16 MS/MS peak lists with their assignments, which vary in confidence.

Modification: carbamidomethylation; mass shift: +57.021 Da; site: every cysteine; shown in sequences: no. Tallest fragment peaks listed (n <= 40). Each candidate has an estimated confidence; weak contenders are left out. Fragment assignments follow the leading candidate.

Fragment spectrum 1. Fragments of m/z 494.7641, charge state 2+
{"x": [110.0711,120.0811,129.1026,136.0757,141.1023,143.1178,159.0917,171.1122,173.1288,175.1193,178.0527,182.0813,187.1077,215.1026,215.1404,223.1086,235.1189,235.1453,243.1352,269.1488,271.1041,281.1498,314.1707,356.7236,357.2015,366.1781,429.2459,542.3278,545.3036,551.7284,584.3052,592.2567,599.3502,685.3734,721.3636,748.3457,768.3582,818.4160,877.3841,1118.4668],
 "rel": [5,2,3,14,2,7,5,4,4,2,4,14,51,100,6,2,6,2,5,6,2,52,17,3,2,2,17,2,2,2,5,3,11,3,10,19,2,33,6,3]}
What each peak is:
- immonium H, 110.0711
- a2, 143.1178
- b2, 171.1122
- y2, 271.1041
- y5, 584.3052
- y6, 721.3636
- y7, 818.4160
Suggested sequence: GIPHLVTHD
Probability: 0.60
Could also be: none

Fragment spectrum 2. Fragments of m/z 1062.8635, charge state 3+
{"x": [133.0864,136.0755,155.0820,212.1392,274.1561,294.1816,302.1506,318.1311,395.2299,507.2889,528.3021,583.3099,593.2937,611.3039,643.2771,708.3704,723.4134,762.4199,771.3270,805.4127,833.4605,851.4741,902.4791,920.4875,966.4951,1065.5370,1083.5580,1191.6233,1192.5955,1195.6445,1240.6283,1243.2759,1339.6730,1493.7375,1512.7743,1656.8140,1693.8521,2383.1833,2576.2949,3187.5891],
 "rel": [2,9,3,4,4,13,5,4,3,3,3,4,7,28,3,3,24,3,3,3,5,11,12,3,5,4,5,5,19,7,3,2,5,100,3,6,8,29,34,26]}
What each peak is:
- immonium Y, 136.0755
- int. PG, 155.0820
- int. PPV, 294.1816
- int. PGF, 302.1506
- b3, 318.1311
- int. TPPV, 395.2299
- a6, 583.3099
- b6-H2O, 593.2937
- b6, 611.3039
- int. PGFPEN(deam), 643.2771
- b7, 708.3704
- y7, 723.4134
- b8, 805.4127
- y9-H2O, 833.4605
- y9, 851.4741
- b9, 902.4791
- y10, 966.4951
- y12, 1192.5955
- y13, 1339.6730
- y15, 1493.7375
- b15-H2O, 1512.7743
- y16, 1656.8140
- b16, 1693.8521
- y25, 2576.2949
Suggested sequence: SETPPVPPPPPYLASYPGFPEN(deam)GAPGPPISR
Probability: 0.90
Could also be: none
Elemental formula: C149H216N34O44
Bonds covered: 12 of 30
Protein match: Protein PRRC2A (PRRC2A, P48634)
Protein's organism: Homo sapiens
Residues whose order the peaks leave open: S1-T3, P4-V6, P10-S15, P17-G18, P20-E21, G23-A24, P25-R31

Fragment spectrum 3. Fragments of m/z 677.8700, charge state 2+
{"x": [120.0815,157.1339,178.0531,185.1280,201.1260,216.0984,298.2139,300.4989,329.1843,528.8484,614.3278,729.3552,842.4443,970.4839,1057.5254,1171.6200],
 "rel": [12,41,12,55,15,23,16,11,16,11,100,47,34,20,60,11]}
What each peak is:
- a2, 157.1339
- b2, 185.1280
- int. IS, 201.1260
- int. SQ, 216.0984
- b3, 298.2139
- int. ISQ, 329.1843
- y5, 614.3278
- y6, 729.3552
- y7, 842.4443
- y8, 970.4839
- y9, 1057.5254
Suggested sequence: AIISQLDPVNER
Probability: 0.99
Could also be: none
Elemental formula: C58H99N17O20
Bonds covered: 6 of 11
Protein match: ATP-dependent RNA helicase A (DHX9, Q08211)
Protein's organism: Homo sapiens
Residues whose order the peaks leave open: A1-I2, P8-R12

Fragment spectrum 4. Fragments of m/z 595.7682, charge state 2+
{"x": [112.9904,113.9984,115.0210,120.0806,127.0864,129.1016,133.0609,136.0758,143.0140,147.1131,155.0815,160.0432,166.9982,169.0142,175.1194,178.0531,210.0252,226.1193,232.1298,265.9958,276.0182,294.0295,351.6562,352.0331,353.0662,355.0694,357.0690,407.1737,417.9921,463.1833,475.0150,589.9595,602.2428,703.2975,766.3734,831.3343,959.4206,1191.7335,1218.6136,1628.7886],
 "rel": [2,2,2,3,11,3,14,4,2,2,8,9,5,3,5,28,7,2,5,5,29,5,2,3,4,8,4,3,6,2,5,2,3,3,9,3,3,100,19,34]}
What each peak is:
- y1, 133.0609
- y2, 232.1298
- b5, 602.2428
- b6, 703.2975
- b7, 831.3343
- b8, 959.4206
Suggested sequence: MPQMNTQQVN
Probability: 0.85
Could also be: none
Elemental formula: C47H79N15O17S2
Bonds covered: 5 of 9
Protein match: Caprin-1 (CAPRIN1, Q14444)
Protein's organism: Homo sapiens
Residues whose order the peaks leave open: M1-N5

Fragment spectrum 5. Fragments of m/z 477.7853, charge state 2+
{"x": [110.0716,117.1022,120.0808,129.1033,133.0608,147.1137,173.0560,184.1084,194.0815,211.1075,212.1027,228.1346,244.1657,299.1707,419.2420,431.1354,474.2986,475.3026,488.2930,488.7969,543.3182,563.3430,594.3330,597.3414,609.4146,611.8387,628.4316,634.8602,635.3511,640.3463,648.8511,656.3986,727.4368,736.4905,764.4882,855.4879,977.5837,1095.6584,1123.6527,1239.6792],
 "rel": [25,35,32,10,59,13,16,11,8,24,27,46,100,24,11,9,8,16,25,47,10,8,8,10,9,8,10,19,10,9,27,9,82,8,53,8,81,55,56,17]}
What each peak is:
- y1-H2O, 129.1033
- y1, 147.1137
- b2-NH3, 211.1075
- b2, 228.1346
- y2, 244.1657
- b3, 299.1707
- y8-H2O++, 419.2420
- y5, 543.3182
- y6, 656.3986
- y7, 727.4368
- y8, 855.4879
Suggested sequence: VQAIIADPK
Probability: 0.99
Could also be: none
Elemental formula: C43H75N11O13
Bonds covered: 6 of 8
Protein match: RNA transcription, translation and transport factor protein (RTRAF, Q9Y224)
Protein's organism: Homo sapiens
Residues whose order the peaks leave open: I5-D7

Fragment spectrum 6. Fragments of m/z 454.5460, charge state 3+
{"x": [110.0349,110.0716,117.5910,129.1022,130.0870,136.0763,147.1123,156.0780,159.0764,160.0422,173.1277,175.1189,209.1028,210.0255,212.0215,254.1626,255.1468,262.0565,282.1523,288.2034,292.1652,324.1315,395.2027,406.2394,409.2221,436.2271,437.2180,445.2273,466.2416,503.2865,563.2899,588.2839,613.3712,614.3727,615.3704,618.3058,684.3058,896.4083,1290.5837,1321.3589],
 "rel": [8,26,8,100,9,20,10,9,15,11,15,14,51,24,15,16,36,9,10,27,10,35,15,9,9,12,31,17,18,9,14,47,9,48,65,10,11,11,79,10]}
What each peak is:
- immonium H, 110.0716
- y1, 156.0780
- b2, 254.1626
- y2, 255.1468
- y5++, 282.1523
- y4, 466.2416
- y5, 563.2899
- b5, 684.3058
Suggested sequence: RPWEDDPPNVH
Probability: 0.99
Could also be: none
Elemental formula: C60H84N18O19
Bonds covered: 6 of 10
Protein match: Dimethyladenosine transferase 1, mitochondrial (TFB1M, Q8WVM0)
Protein's organism: Homo sapiens
Residues whose order the peaks leave open: R1-P2, W3-D5, P8-N9

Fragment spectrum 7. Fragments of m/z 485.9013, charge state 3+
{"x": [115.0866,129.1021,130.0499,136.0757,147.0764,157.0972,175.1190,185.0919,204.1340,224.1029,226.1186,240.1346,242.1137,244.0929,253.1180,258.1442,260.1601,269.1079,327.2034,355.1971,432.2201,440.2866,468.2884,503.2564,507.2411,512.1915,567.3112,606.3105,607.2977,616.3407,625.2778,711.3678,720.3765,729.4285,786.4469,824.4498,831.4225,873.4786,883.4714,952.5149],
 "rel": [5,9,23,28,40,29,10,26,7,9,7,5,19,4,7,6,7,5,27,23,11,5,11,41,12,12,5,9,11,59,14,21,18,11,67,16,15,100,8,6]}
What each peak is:
- y1-H2O, 129.1021
- y2, 204.1340
- b2, 269.1079
- y5, 507.2411
- b4, 512.1915
- y6, 606.3105
- b5, 625.2778
- y8, 831.4225
Suggested sequence: MHN(deam)QIPQVTSDGK
Probability: 0.80
Could also be: MHNQ(deam)IPQVTSDGK (prob. 0.10)
Too few site-determining ions to place the modification firmly.
Protein match: ATP-dependent RNA helicase DDX1 (DDX1, Q92499)
Protein's organism: Homo sapiens

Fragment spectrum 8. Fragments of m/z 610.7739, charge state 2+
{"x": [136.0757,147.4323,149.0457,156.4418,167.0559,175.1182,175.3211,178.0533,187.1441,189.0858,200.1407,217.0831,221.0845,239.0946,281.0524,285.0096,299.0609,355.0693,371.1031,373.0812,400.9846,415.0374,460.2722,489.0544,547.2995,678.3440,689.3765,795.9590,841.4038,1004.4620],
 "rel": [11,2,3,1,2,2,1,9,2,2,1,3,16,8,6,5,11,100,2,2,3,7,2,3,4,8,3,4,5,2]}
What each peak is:
- immonium Y, 136.0757
- y1, 175.1182
- a2, 189.0858
- b2, 217.0831
- y3, 460.2722
- y4, 547.2995
- y5, 678.3440
- y6, 841.4038
- y7, 1004.4620
Suggested sequence: TDYYMSWVR
Probability: 0.95
Could also be: none
Elemental formula: C56H77N13O16S
Bonds covered: 6 of 8
Residues whose order the peaks leave open: T1-D2, W7-V8

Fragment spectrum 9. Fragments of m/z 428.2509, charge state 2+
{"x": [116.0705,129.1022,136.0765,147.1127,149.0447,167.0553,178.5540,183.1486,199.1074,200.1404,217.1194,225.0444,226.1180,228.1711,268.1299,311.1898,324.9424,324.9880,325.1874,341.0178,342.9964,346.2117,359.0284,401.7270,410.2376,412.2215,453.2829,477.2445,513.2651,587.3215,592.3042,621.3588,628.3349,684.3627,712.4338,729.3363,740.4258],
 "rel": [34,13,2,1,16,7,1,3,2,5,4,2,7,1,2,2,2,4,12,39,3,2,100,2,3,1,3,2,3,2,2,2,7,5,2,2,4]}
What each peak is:
- y1, 116.0705
- y2-H2O, 199.1074
- y2, 217.1194
- b2, 228.1711
- b6-H2O++, 311.1898
- b4, 453.2829
- y5-H2O, 513.2651
- y6, 628.3349
- a7, 712.4338
- b7, 740.4258
Suggested sequence: KVPQVSTP
Probability: 0.98
Could also be: none
Elemental formula: C38H66N10O12
Bonds covered: 4 of 7
Residues whose order the peaks leave open: K1-V2, P3-Q4, V5-S6

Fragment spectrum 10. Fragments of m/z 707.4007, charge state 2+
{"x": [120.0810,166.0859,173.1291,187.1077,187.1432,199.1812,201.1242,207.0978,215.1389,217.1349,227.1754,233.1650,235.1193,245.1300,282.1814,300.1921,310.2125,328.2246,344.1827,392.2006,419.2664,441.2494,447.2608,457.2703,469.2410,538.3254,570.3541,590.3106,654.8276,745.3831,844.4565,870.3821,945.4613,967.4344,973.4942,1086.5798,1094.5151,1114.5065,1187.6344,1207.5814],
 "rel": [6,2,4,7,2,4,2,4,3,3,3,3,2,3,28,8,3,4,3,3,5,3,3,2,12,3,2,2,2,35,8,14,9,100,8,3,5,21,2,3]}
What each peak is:
- a2, 199.1812
- b2, 227.1754
- b3-H2O, 310.2125
- b3, 328.2246
- int. TLE, 344.1827
- int. LTLE, 457.2703
- b5, 570.3541
- y7, 745.3831
- y8, 844.4565
- y9, 973.4942
- y10, 1086.5798
- y11, 1187.6344
Suggested sequence: LLTLEVPGVTESR
Probability: 0.90
Could also be: none
Elemental formula: C62H108N16O21
Bonds covered: 5 of 12
Protein match: Helicase MOV-10 (MOV10, Q9HCE1)
Protein's organism: Homo sapiens
Residues whose order the peaks leave open: P7-R13

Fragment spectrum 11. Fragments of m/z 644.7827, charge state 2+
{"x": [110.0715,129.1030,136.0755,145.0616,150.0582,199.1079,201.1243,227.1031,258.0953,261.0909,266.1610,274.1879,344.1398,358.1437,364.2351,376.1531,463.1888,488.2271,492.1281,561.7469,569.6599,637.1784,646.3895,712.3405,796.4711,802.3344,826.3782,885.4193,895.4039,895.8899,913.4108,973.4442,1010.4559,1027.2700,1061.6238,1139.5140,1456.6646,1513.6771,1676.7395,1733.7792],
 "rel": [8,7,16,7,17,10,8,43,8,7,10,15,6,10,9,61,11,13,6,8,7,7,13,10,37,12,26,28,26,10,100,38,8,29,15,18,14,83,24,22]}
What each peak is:
- y1, 150.0582
- y2-H2O, 261.0909
- y3-H2O, 358.1437
- y3, 376.1531
- y4, 463.1888
- b11-NH3++, 561.7469
- b7, 712.3405
- y8, 802.3344
- b8, 826.3782
- a9, 885.4193
- b9-H2O, 895.4039
- b9, 913.4108
- b10, 1010.4559
- b11, 1139.5140
Suggested sequence: DNTRPGANSPEM
Probability: 0.99
Could also be: none
Elemental formula: C50H81N17O21S
Bonds covered: 6 of 11
Protein match: ATP-dependent RNA helicase DDX1 (DDX1, Q92499)
Protein's organism: Homo sapiens
Residues whose order the peaks leave open: D1-R4, P5-A7

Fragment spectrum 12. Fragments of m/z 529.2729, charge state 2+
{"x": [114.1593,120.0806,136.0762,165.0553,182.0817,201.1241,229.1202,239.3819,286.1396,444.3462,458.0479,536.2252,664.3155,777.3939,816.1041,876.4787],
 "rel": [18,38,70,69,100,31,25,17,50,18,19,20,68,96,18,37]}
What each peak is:
- immonium F, 120.0806
- immonium Y, 136.0762
- y1, 182.0817
- int. LD-CO, 201.1241
- int. LD, 229.1202
- b5, 664.3155
- b6, 777.3939
- b7, 876.4787
Suggested sequence: KLDCFLVY
Probability: 0.70
Could also be: none

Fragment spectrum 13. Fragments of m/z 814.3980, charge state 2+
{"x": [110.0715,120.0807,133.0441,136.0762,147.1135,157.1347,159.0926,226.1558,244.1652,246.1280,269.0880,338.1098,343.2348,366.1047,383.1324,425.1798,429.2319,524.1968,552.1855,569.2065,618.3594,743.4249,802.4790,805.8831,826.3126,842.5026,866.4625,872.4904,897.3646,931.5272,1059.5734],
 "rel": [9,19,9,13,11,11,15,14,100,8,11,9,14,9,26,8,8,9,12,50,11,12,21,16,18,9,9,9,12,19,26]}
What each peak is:
- immonium F, 120.0807
- y1, 147.1135
- immonium W, 159.0926
- y2-H2O, 226.1558
- y2, 244.1652
- b3, 269.0880
- y3, 343.2348
- b4-NH3, 366.1047
- b4, 383.1324
- b5-NH3, 552.1855
- b5, 569.2065
- y5, 618.3594
- y7, 802.4790
- precursor-NH3++, 805.8831
- b7, 826.3126
- b8, 897.3646
- y8, 931.5272
- y9, 1059.5734
Suggested sequence: N(-nh3)NGNWQEALQFVPK
Probability: 0.30
Could also be: NN(-nh3)GNWQEALQFVPK (prob. 0.30); NNGN(-nh3)WQEALQFVPK (prob. 0.15)
Too few site-determining ions to place the modification firmly.

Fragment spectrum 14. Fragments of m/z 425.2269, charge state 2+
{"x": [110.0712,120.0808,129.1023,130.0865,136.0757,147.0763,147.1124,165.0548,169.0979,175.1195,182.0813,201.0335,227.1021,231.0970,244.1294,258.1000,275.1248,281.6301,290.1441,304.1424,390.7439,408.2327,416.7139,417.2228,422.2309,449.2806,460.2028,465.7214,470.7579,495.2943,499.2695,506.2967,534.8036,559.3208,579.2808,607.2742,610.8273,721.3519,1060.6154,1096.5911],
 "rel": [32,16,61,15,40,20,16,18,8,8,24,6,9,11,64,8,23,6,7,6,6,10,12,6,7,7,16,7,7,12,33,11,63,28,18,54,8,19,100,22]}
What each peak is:
- immonium F, 120.0808
- y1-H2O, 129.1023
- y1-NH3, 130.0865
- y1, 147.1124
- b2-NH3, 169.0979
- precursor-NH3++, 416.7139
- y7, 721.3519
Suggested sequence: KGDFPTGK
Probability: 0.55
Could also be: none

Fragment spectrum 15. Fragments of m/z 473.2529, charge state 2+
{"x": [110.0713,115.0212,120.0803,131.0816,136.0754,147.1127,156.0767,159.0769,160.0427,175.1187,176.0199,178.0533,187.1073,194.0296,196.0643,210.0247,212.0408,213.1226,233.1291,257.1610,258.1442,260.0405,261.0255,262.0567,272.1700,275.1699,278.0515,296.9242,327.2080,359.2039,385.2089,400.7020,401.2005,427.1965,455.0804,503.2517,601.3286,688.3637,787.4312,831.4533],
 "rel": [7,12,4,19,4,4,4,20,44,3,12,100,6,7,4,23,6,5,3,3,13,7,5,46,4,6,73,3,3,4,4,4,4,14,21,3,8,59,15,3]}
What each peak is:
- a2, 131.0816
- b2, 159.0769
- y1, 175.1187
- b3, 258.1442
- y2, 272.1700
- y3, 359.2039
- y7-H2O++, 385.2089
- y5, 601.3286
- y6, 688.3637
- y7, 787.4312
Suggested sequence: SAVSELSPR
Probability: 0.99
Could also be: none
Elemental formula: C39H68N12O15
Bonds covered: 6 of 8
Protein match: Thyroid hormone receptor-associated protein 3 (THRAP3, Q9Y2W1)
Protein's organism: Homo sapiens
Residues whose order the peaks leave open: S1-A2, E5-L6

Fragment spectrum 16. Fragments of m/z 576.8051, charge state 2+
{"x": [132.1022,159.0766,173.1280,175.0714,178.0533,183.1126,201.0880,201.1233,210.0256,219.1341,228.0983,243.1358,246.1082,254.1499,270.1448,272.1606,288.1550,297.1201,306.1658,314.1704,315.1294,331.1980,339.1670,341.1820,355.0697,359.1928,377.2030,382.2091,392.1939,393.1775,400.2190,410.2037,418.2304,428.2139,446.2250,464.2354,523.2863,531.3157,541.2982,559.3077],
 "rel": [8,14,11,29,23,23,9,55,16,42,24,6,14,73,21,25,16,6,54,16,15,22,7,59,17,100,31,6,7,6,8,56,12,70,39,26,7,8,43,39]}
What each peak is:
- y1, 132.1022
- y2-NH3, 243.1358
- b7-H2O++, 359.1928
- y4-H2O, 400.2190
- y4, 418.2304
Suggested sequence: LHNAIEGGTQL
Probability: 0.35
Could also be: none

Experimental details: The biological source of the sample is Homo sapiens. Cleavage enzyme: trypsin. Data acquired on LTQ Orbitrap Elite. Fragment m/z values are singly charged equivalents where a charge could be assigned, and as recorded otherwise.